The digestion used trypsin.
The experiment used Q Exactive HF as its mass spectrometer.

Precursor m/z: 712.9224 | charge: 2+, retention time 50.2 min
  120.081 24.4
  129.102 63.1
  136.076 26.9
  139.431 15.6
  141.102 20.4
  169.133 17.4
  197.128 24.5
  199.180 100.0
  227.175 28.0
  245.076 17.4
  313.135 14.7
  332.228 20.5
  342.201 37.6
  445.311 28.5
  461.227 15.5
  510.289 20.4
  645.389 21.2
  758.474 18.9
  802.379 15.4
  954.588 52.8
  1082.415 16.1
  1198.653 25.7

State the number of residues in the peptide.
Peptide length = 13 residues.

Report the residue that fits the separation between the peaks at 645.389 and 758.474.
The match is leucine or isoleucine (L/I): gap 113.085, residue mass 113.084.

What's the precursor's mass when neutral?
That works out to 1423.830 Da: (m/z − 1.00728) × 2.

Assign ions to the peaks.
199.18: a2, 129.10: y1-H2O, 954.59: y9, 342.20: b3, 445.31: y4, 227.18: b2, 1198.65: y11, 197.13: internal-PV, 645.39: y6, 332.23: y3, 510.29: internal-PVLAE, 758.47: y7, 169.13: internal-PV-CO, 245.08: internal-DE

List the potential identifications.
{"LIDEPVLAEIGKK": "confident, 99%"}

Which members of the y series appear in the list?
y3, y4, y6, y7, y9 and y11.

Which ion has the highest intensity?
The peak at m/z 199.180 belongs to a2, i.e. the first 2 residues (LI), charge 1+, minus CO.

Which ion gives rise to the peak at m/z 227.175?
At m/z 227.175: b2, corresponding to the first 2 residues (LI), charge 1+.

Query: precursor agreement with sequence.
+1.1 ppm, based on a calculated m/z of 712.9216.